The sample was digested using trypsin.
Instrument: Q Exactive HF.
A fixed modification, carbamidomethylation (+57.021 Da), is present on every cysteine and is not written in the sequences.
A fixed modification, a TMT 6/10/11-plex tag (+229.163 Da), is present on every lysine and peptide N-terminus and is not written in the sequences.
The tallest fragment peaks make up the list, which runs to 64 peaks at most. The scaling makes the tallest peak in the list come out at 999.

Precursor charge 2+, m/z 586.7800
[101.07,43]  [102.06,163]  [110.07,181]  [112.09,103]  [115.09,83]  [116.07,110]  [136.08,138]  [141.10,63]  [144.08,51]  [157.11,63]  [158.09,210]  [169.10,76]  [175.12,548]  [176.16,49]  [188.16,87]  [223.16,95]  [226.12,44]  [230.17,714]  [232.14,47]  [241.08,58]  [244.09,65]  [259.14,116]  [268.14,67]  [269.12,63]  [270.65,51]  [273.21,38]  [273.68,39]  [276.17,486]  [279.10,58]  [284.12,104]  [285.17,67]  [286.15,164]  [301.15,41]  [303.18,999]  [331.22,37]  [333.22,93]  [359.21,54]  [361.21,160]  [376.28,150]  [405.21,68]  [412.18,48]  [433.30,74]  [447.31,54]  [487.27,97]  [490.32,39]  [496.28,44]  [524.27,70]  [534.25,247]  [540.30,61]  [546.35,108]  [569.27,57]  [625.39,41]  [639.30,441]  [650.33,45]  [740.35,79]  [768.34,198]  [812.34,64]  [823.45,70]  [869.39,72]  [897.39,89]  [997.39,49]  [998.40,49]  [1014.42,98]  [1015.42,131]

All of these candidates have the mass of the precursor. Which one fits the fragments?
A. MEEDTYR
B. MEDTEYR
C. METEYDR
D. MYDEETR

Choose D, MYDEETR. Matches (b and y ions) = 3 for A, 3 for B, 3 for C and 10 for D.

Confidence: 99%
Fragment ions: imm(E) at 102.06; imm(R-NH3) at 112.09; imm(Y) at 136.08; y1-H2O at 157.11; y1-NH3 at 158.09; y1 at 175.12; whole tag at 230.17; y2-NH3 at 259.14; y2 at 276.17; a1 at 333.22; b1 at 361.21; y3 at 405.21; a2 at 496.28; b2 at 524.27; y4 at 534.25; b3 at 639.30; a4 at 740.35; b4 at 768.34; y6 at 812.34; a5 at 869.39; b5 at 897.39